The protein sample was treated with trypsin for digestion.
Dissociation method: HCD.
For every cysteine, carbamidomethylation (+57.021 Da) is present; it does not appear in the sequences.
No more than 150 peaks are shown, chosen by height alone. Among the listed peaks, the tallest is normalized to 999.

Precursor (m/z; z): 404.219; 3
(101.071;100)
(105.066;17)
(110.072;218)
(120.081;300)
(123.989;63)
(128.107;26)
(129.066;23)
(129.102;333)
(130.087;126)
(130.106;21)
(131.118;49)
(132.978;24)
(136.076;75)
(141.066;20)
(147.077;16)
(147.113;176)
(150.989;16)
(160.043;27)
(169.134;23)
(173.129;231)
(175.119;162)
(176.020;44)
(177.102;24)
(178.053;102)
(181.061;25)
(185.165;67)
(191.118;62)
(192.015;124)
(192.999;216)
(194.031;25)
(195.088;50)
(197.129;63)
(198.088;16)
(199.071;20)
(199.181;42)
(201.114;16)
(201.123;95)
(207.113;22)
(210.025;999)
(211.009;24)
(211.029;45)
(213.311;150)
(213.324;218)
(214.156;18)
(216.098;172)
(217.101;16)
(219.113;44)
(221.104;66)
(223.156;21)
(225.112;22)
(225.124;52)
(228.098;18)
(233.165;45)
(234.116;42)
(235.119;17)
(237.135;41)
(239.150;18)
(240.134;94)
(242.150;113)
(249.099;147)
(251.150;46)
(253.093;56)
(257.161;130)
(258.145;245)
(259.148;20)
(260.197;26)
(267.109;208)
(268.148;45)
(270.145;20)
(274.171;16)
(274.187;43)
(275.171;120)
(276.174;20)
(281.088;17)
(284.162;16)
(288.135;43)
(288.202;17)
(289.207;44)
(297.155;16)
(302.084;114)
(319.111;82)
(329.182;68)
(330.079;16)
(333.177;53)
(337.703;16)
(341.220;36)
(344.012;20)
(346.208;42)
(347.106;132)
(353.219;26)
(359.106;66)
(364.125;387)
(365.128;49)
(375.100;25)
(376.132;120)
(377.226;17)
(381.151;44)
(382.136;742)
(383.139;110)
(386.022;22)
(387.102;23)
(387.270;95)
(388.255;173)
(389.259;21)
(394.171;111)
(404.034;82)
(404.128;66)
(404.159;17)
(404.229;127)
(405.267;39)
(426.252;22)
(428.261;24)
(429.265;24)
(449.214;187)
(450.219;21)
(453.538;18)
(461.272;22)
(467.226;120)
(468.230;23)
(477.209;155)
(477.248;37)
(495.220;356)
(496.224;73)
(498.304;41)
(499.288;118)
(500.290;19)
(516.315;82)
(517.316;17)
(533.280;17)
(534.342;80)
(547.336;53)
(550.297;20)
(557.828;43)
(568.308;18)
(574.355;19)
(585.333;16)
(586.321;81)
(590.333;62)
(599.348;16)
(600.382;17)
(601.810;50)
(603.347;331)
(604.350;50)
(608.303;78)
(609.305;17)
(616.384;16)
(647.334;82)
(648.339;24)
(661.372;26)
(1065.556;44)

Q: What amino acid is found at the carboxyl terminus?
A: Lysine, K.

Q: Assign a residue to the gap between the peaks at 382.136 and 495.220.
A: Observed 113.084, residue mass 113.084, matched to leucine or isoleucine (L/I).

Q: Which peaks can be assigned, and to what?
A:
ion	m/z
y1 +K	147.113
y2 +Q	275.171
y3 +L	388.255
y4 +Q	516.315
y5 +S	603.347
b2 +EH	267.109
b3 +D	382.136
b4 +I	495.220
b5 +L	608.303
y1-H2O	129.102
y1-NH3	130.087
y2-H2O	257.161
y2-NH3	258.145
y4-H2O	498.304
y4-NH3	499.288
y5-H2O	585.333
y5-NH3	586.321
b2-H2O	249.099
b3-H2O	364.125
b4-H2O	477.209
a4	467.226
internal LSQ	329.182
immonium Q	101.071
immonium H	110.072
y1-H2O+i	130.106
y2-NH3+i	259.148
y2+i	276.174
b3-H2O+i	365.128
b3+i	383.139
y3+i	389.259
a4+i	468.230
b4+i	496.224
y4-NH3+i	500.290
y4+i	517.316
y5+i	604.350
b5+i	609.305

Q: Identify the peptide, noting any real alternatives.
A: EHDILSQLQK
Confidence: very strong, 99%

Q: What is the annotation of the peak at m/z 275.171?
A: m/z 275.171 is identified as y2, representing the last 2 residues (QK), charge 1+.

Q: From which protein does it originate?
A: Protein mono-ADP-ribosyltransferase PARP9 (PARP9, Q8IXQ6, Homo sapiens), residues 558 to 567.

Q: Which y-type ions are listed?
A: y1, y2, y3, y4 and y5.